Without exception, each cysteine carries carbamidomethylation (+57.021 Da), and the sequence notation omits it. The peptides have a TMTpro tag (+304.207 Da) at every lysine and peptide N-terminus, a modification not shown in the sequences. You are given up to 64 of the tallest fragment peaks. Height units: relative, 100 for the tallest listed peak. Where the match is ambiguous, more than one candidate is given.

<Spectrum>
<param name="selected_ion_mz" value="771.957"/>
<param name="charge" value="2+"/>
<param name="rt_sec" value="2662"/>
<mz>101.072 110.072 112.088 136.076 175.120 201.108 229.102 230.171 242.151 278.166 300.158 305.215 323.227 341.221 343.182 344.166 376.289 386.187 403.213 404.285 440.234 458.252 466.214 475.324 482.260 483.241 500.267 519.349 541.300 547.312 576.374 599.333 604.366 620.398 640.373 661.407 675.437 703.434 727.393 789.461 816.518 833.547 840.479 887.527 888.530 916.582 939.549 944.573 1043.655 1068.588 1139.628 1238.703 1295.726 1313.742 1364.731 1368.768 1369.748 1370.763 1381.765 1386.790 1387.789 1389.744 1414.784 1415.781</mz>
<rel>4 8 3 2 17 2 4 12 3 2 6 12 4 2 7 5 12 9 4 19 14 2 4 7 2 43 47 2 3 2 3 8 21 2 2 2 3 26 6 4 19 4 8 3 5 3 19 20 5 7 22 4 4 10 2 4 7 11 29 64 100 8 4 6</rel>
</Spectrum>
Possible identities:
1. VAEVLQVPPMR (confidence 0.99)
Mods: only the fixed ones; Formula: C63[13C]7H120N16[15N]2O18S; Calculated mass: 1541.8924 Da; Bond coverage: 9 of 10; Source protein: NADH dehydrogenase [ubiquinone] flavoprotein 2, mitochondrial (Ndufv2, Q9D6J6); Residues: 100-110; Neutral mass: 1541.899 Da
Peak annotations:
ion	m/z
imm(Q)	101.072
imm(R-NH3)	112.088
y1	175.120
internal PM-CO	201.108
internal PM	229.102
internal LQ	242.151
internal AEV	300.158
cleaved tag	305.215
internal VLQ	341.221
a1	376.289
y3-NH3	386.187
y3	403.213
b1	404.285
b2	475.324
y4-H2O	482.260
y4-NH3	483.241
y4	500.267
a3	576.374
y5	599.333
b3	604.366
a4	675.437
b4	703.434
y6	727.393
b5	816.518
y7	840.479
a6	916.582
y8	939.549
b6	944.573
b7	1043.655
y9	1068.588
y10	1139.628

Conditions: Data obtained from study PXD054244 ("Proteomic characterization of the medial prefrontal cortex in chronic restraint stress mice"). Origin (species): Mus musculus. Sample details: material: medial prefrontal cortex. The digesting enzyme was trypsin. Acquisition was done on Orbitrap Fusion Lumos.